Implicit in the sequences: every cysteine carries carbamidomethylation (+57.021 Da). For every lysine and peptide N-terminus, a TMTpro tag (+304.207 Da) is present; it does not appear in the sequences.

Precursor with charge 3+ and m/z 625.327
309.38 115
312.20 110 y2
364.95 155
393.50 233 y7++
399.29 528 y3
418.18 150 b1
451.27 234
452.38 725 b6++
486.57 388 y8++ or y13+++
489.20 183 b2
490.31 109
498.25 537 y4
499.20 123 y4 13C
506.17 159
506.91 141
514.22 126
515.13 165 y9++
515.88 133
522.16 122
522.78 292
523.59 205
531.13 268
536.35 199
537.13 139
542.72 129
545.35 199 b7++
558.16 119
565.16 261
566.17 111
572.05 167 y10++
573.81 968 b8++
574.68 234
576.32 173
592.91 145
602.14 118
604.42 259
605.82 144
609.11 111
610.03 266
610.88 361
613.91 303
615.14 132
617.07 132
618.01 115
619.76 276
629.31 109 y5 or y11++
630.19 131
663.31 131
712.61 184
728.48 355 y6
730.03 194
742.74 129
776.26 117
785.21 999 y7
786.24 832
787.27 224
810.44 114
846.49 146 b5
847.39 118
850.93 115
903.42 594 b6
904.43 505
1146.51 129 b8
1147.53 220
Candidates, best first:
1. LAQS[+27.9949]NGWGVMVSHR | 0.85
Mods: formylation on S4
Theoretical neutral mass: 1872.9589 Da
Intensity explained: 44%
Bonds covered: 10 of 13
Residues the ladder does not order: Q3-S4, V9-M10, H13-R14

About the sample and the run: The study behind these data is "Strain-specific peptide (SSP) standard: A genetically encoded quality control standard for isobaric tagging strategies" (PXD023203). Sample source (organism): Mus musculus. The proteins were cleaved with trypsin. The instrument in this experiment was Orbitrap Eclipse; ions were fragmented by CID. MS2 resolution: low (0.5 m/z tolerance).